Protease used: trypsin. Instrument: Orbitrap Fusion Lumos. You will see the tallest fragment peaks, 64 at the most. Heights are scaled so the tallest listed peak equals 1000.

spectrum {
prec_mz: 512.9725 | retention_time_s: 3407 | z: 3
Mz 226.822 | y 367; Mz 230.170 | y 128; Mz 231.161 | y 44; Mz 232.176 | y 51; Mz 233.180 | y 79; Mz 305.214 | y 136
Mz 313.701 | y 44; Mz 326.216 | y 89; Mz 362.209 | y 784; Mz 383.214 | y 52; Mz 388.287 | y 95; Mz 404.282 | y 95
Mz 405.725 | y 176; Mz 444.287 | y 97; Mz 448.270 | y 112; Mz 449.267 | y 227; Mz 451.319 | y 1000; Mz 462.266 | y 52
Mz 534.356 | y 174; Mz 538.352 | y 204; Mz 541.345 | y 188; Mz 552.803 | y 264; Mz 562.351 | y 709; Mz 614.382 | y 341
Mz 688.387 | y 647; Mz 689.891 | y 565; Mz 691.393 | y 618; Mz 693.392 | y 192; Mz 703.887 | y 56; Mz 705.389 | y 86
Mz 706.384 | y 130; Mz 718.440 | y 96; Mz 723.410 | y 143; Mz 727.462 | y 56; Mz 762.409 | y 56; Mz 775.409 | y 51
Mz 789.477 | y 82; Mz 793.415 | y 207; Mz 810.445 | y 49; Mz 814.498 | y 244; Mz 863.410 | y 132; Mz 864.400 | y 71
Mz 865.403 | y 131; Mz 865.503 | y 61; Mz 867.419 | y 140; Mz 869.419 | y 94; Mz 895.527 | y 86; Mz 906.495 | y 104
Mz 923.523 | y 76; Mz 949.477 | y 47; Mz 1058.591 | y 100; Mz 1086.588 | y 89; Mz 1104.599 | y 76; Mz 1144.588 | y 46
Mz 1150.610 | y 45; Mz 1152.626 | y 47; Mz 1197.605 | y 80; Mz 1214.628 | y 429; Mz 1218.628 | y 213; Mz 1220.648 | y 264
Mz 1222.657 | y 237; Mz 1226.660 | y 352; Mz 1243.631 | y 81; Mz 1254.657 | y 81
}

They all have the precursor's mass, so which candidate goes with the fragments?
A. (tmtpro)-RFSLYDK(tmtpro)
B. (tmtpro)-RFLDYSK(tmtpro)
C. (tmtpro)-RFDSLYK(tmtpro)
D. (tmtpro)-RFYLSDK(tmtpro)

It's C: (tmtpro)-RFDSLYK(tmtpro). Matched b and y ions by option: 3 for A, 4 for B, 12 for C and 3 for D.

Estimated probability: 0.99
Peak labels:
231.161: b1++
305.214: intact tag
362.209: b3++
405.725: b4++
451.319: y1+
462.266: b5++
614.382: y2+
706.384: b3-NH3+
723.410: b3+
727.462: y3+
793.415: b4-NH3+
810.445: b4+
814.498: y4+
895.527: a5+
906.495: b5-NH3+
923.523: b5+
1058.591: y6-H2O+
1086.588: b6+